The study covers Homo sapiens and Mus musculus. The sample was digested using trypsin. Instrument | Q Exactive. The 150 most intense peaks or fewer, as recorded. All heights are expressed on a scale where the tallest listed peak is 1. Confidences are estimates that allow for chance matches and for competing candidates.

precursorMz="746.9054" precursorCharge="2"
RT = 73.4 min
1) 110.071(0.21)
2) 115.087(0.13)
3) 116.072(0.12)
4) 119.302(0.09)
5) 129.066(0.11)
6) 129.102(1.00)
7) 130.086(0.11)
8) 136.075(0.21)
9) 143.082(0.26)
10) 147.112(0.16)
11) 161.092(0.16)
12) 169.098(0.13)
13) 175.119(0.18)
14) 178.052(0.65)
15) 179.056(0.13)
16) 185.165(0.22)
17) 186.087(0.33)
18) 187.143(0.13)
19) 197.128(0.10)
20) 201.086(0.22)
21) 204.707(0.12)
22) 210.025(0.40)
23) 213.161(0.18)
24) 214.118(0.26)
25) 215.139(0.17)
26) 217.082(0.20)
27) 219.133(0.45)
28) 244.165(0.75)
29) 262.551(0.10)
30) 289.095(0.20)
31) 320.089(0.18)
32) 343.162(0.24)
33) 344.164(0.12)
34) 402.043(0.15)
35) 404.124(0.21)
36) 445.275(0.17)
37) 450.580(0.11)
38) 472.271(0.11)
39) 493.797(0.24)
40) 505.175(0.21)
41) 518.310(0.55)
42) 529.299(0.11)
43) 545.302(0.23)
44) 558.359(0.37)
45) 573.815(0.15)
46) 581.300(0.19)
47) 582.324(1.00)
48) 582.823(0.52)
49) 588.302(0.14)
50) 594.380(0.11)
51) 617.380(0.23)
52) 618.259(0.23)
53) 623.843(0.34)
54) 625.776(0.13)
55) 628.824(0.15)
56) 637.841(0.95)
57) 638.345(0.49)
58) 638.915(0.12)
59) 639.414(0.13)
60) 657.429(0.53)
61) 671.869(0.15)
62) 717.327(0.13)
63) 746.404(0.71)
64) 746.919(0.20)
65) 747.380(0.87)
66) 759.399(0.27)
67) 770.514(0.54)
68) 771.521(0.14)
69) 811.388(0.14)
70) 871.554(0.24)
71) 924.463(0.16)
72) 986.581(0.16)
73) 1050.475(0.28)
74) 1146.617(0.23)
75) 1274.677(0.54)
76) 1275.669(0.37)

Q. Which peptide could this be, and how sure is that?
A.
1. TSKKIVITDCGQLS [very strong]

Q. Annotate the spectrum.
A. b(12)(2+) at 637.841, b(7) at 770.514, b(12) at 1274.677, b(6) at 657.429, b(12)(2+) iso1 at 638.345, y(2) at 219.133, b(5) at 558.359, b(8) at 871.554, b(9)(2+) at 493.797, b(10)(2+) at 545.302, b(11) at 1146.617, internal DCGQ at 404.124, internal CGQ at 289.095, internal TDC at 320.089, b(4) at 445.275, a(2) at 161.092, b(9) at 986.581, b(11)(2+) at 573.815, b(7) iso1 at 771.521, b(6)-H2O at 639.414

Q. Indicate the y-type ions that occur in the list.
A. y2.

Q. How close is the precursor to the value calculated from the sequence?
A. The calculated m/z is 746.9056, so the error is -0.3 ppm.

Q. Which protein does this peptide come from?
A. Peptidyl-prolyl cis-trans isomerase F, mitochondrial (PPIF, P30405, Homo sapiens), residues 194 to 207; number of other genes with the same peptide: 1.

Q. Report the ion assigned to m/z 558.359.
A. m/z 558.359 corresponds to b(5), i.e. the first 5 residues (TSKKI), charge 1+.